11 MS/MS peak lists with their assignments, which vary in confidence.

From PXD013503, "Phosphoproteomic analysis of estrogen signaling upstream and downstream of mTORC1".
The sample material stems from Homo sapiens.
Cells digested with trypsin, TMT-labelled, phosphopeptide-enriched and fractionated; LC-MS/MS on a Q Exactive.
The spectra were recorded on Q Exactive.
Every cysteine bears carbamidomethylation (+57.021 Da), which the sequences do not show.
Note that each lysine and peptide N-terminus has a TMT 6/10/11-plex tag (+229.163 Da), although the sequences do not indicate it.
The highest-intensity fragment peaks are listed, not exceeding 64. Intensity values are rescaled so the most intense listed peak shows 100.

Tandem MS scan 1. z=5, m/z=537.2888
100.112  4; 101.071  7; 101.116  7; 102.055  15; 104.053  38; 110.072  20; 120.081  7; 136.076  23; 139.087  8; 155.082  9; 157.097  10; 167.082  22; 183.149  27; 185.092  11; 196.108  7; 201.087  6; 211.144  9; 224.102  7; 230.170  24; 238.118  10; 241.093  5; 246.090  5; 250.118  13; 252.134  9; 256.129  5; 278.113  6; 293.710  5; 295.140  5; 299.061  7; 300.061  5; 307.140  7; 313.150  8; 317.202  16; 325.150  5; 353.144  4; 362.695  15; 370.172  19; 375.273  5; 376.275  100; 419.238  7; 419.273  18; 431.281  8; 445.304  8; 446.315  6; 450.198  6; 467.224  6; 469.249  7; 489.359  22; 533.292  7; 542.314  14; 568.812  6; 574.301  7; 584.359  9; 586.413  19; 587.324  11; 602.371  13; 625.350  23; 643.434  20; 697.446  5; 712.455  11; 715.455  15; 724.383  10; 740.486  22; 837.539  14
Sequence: unassigned
Measured neutral mass: 2681.408 Da

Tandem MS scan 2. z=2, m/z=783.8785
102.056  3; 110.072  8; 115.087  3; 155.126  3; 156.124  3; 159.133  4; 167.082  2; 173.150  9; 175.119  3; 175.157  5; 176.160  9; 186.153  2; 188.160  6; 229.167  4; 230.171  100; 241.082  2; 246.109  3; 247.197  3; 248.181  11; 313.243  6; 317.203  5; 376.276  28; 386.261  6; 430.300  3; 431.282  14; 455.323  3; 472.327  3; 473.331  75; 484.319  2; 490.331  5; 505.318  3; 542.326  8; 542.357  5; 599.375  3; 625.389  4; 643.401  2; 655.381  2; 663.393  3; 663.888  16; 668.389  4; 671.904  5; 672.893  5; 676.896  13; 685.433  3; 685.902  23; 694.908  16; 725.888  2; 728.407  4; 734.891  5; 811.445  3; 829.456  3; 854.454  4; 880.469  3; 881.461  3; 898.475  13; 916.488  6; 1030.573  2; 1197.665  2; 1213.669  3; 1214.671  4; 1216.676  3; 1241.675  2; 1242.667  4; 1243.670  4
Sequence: SRS[+79.9663]WTS[+79.9663]PK
Confidence: moderate, 75%
Other candidates: S[+79.9663]RSWTS[+79.9663]PK [very low, 15%]; SRSWT[+79.9663]S[+79.9663]PK [very low, 5%]
These differ only in where the modification sits.
Measured neutral mass: 1565.742 Da
Matched peaks, assuming the first:
230.17	intact tag
473.33	y2
376.28	y1
542.33	b3-H3PO4
317.20	b1
734.89	parent-H3PO4++
542.36	y3-H3PO4
728.41	b4-H3PO4
829.46	b5-H3PO4
455.32	y2-H2O
643.40	y4-H3PO4

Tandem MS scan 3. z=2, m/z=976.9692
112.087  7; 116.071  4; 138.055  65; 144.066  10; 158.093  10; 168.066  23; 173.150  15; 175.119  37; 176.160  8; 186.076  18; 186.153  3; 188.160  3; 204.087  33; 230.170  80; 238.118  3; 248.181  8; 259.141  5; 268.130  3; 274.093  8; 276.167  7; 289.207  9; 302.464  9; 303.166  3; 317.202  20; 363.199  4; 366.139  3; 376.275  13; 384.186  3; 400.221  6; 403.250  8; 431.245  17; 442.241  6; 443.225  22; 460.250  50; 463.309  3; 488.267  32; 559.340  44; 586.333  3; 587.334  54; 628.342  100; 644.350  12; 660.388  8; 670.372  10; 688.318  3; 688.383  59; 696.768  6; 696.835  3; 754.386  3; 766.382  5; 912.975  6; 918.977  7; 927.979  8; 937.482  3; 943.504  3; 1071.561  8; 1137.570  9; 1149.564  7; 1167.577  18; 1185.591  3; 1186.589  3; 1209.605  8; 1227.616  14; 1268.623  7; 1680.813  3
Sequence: SNGVTPGTQSS[+79.9663]PAPSTR
Confidence: high, 85%
Other candidates: SNGVTPGTQS[+79.9663]SPAPSTR [very low, 10%]
These differ only in where the modification sits.
Calculated mass: 1951.9203 Da
Share of listed intensity explained: 67%
Measured neutral mass: 1951.924 Da
Matched peaks, assuming the first:
628.34	y6
230.17	intact tag
688.38	b5
587.33	b4
460.25	y4
559.34	a4
175.12	y1
488.27	b3
443.23	y4-NH3
317.20	b1
1167.58	y12-H3PO4
431.25	b2
1227.62	b11-H3PO4
158.09	y1-NH3
670.37	b5-H2O
289.21	a1
403.25	a2
660.39	a5
1071.56	b9
927.98	parent-H3PO4++
112.09	imm R-NH3
1268.62	y13-H3PO4
276.17	y2
442.24	y4-H2O
259.14	y2-NH3
363.20	y3
943.50	b8
384.19	int. PGTQ

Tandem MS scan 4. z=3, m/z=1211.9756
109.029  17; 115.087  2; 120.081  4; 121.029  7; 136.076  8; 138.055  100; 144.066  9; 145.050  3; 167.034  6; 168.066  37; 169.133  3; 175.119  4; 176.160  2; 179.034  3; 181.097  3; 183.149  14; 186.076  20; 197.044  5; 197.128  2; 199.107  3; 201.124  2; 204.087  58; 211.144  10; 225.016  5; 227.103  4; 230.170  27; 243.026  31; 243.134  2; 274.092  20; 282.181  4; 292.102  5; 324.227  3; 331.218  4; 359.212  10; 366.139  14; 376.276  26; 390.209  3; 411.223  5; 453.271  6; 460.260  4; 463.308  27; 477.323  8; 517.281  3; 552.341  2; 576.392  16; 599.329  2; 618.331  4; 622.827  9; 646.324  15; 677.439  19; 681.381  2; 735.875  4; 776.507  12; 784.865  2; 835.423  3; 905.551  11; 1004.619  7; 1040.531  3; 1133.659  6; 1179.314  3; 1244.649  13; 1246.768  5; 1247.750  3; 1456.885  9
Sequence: no reliable match
Measured neutral mass: 3632.905 Da

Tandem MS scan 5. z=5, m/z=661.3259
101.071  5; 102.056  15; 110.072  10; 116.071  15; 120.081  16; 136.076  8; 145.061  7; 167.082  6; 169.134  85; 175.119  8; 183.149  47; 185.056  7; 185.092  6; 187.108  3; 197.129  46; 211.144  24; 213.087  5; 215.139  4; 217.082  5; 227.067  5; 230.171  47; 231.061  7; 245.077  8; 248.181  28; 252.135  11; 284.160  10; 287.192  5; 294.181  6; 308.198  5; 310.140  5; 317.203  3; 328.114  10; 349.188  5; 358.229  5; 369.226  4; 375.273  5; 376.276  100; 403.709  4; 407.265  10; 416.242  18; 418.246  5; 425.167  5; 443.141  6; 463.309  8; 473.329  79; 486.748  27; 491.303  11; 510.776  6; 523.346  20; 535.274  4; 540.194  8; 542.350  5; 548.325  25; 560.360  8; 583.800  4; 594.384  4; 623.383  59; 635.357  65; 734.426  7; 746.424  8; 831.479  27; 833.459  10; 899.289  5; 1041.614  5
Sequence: no peptide assigned
Measured neutral mass: 3301.593 Da

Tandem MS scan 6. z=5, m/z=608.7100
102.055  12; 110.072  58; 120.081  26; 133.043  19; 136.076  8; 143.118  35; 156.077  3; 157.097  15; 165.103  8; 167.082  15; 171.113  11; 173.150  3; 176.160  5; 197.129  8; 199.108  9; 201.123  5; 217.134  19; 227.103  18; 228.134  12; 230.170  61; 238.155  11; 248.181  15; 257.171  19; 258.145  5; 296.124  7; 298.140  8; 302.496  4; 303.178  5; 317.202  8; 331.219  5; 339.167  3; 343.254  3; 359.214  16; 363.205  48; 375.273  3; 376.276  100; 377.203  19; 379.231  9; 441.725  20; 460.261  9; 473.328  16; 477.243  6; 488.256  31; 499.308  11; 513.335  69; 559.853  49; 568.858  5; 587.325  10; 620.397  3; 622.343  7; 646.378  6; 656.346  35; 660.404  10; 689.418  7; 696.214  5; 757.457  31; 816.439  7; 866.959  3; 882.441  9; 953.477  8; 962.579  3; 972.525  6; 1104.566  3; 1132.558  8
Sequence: EEVS[+79.9663]PEAVGVTSQRPVFCPFHK picked at isotope +1
Confidence: very high, 99%
Calculated mass: 3037.5138 Da
Share of listed intensity explained: 66%
Measured neutral mass: 3038.514 Da (M+1 peak)
Matched peaks:
376.28	y1
513.34	y2
230.17	intact tag
110.07	imm H
143.12	int. AV-CO
656.35	b4-H3PO4
757.46	y4
488.26	b2
120.08	imm F
257.17	y2++
133.04	imm C(cam)
227.10	int. PE
359.21	b1
157.10	int. VG
228.13	int. AVG
102.06	imm E
171.11	int. AV
660.40	y3
587.33	b3
460.26	a2
882.44	b6-H3PO4
379.23	y4++
199.11	int. PE-CO
953.48	b7-H3PO4
298.14	int. PEA
197.13	int. PV
816.44	y11++
258.15	int. GVT
201.12	int. VT
331.22	a1
866.96	y12++

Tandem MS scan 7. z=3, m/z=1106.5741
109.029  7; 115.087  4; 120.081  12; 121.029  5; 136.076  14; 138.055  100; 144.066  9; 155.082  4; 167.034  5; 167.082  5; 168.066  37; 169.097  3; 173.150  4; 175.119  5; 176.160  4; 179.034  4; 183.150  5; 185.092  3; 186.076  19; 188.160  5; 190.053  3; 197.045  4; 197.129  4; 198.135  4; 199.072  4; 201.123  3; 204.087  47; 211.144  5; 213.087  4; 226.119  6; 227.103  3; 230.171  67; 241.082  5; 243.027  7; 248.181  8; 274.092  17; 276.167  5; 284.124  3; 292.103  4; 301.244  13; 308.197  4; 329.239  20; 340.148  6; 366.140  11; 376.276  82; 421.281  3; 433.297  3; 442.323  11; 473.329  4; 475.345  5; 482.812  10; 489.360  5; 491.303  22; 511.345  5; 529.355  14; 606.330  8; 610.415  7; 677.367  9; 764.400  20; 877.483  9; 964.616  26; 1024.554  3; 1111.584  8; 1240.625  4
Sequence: no peptide assigned
Measured neutral mass: 3316.700 Da

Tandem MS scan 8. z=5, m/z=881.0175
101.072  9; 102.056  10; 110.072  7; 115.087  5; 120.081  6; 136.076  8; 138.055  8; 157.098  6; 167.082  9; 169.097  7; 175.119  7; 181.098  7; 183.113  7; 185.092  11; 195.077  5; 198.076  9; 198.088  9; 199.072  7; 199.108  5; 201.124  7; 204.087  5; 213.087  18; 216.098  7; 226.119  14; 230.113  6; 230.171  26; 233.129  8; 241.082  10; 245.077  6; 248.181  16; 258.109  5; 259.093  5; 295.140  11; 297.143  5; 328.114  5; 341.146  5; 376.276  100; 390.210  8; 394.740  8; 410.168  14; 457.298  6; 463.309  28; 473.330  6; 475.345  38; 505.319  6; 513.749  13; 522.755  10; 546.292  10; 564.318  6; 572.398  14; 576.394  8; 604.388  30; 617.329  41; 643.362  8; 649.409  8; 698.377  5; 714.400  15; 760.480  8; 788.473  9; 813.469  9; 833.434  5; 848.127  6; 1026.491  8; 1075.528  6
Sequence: not identified
Measured neutral mass: 4400.051 Da

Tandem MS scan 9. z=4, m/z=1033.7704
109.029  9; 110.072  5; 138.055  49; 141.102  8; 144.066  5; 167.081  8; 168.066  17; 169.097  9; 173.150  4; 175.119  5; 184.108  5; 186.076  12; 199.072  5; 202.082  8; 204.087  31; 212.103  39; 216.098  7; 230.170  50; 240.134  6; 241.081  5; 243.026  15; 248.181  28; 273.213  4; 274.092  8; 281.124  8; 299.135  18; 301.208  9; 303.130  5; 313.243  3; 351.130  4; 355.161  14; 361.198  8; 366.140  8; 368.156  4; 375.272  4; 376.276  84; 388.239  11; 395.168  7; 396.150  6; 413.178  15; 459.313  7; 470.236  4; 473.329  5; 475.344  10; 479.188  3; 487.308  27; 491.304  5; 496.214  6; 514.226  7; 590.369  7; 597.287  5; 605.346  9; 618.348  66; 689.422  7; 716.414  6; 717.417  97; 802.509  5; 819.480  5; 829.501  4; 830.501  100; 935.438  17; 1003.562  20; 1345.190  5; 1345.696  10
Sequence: unassigned
Measured neutral mass: 4131.052 Da

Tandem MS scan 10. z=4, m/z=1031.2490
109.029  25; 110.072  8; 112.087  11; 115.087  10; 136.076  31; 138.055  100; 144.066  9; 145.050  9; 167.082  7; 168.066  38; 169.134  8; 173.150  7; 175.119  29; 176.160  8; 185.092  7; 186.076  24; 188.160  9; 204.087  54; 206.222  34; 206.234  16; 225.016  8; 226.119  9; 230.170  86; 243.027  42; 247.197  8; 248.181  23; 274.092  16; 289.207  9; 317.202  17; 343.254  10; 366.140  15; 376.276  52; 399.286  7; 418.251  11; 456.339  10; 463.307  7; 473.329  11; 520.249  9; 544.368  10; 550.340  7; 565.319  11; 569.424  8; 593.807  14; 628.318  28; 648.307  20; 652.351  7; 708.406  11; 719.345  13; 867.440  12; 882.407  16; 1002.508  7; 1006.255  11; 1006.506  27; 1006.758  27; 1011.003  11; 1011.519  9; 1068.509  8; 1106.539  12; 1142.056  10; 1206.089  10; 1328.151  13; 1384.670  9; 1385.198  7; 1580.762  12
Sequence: unknown
Measured neutral mass: 4120.967 Da

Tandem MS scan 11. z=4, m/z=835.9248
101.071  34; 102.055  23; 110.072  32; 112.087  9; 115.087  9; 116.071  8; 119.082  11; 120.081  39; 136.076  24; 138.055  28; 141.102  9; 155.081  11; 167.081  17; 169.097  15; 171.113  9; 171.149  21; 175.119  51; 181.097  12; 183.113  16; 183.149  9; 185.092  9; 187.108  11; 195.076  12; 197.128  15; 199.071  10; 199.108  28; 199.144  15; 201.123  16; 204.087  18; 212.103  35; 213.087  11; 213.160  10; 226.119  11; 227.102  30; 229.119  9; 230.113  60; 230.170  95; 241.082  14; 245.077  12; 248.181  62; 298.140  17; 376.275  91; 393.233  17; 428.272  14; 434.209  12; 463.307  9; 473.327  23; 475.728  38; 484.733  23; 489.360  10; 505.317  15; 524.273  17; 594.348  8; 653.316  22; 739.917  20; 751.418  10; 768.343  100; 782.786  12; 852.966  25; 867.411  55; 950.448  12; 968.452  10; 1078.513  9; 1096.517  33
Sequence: YMEDVTQIVVEPEPTAEEKPS[+79.9663]PRR picked at isotope +2
Confidence: high, 90%
Other candidates: YMEDVTQIVVEPEPT[+79.9663]AEEKPSPRR picked at isotope +2 [very low, 5%]
These differ only in where the modification sits.
Calculated mass: 3337.6671 Da
Share of listed intensity explained: 41%
Measured neutral mass: 3339.670 Da (M+2 peak)
Matched peaks, assuming the first:
768.34	b4
230.17	intact tag
867.41	b5
175.12	y1
101.07	imm Q
1096.52	b7
852.97	y13-H3PO4++
136.08	imm Y
102.06	imm E
653.32	b3
739.92	y11-H3PO4++
298.14	y4++
524.27	b2
393.23	b1
428.27	y3
950.45	b6-H2O
968.45	b6
1078.51	b7-H2O
112.09	imm R-NH3
594.35	y5-H3PO4